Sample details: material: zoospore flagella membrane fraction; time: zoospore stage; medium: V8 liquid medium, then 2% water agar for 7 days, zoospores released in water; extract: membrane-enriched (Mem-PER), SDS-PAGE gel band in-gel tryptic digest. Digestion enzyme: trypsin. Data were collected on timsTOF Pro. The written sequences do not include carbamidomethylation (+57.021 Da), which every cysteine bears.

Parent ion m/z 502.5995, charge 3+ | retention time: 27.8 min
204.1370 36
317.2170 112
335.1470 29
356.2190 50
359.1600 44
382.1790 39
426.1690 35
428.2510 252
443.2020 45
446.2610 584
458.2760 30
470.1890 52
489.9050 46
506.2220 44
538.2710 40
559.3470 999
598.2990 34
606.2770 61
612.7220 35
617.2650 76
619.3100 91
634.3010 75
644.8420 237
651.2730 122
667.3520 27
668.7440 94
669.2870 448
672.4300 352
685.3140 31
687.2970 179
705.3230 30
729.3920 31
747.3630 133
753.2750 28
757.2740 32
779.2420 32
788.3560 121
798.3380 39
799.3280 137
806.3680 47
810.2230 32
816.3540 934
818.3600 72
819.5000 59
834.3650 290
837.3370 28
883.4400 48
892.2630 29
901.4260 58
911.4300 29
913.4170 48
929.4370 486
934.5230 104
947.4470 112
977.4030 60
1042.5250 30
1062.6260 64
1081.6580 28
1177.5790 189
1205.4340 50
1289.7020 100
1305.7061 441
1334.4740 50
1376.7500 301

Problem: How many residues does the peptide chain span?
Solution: It contains 13 residues.

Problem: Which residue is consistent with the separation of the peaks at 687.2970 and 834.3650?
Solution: Peak-to-peak difference 147.0680; matches phenylalanine (F), residue mass 147.0684.

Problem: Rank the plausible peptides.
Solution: EAQDKDFLIEIGK
Probability correct: 0.99

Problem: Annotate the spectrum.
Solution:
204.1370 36 y2
317.2170 112 y3
335.1470 29 b6-H2O++
356.2190 50 int. LIE
359.1600 44 int. DKD
382.1790 39 unknown
426.1690 35 b4-H2O
428.2510 252 y4-H2O
443.2020 45 unknown
446.2610 584 y4
458.2760 30 unknown
470.1890 52 unknown
489.9050 46 unknown
506.2220 44 int. DKDF
538.2710 40 unknown
559.3470 999 y5
598.2990 34 unknown
606.2770 61 unknown
612.7220 35 unknown
617.2650 76 unknown
619.3100 91 unknown
634.3010 75 unknown
644.8420 237 y11-NH3++
651.2730 122 unknown
667.3520 27 unknown
668.7440 94 unknown
669.2870 448 b6-H2O
672.4300 352 y6
685.3140 31 unknown
687.2970 179 b6
705.3230 30 unknown
729.3920 31 unknown
747.3630 133 unknown
753.2750 28 unknown
757.2740 32 unknown
779.2420 32 unknown
788.3560 121 unknown
798.3380 39 unknown
799.3280 137 unknown
806.3680 47 a7
810.2230 32 unknown
816.3540 934 b7-H2O
818.3600 72 unknown
819.5000 59 y7
834.3650 290 b7
837.3370 28 unknown
883.4400 48 unknown
892.2630 29 unknown
901.4260 58 unknown
911.4300 29 unknown
913.4170 48 unknown
929.4370 486 b8-H2O
934.5230 104 y8
947.4470 112 b8
977.4030 60 unknown
1042.5250 30 b9-H2O
1062.6260 64 y9
1081.6580 28 unknown
1177.5790 189 unknown
1205.4340 50 unknown
1289.7020 100 unknown
1305.7061 441 y11
1334.4740 50 unknown
1376.7500 301 y12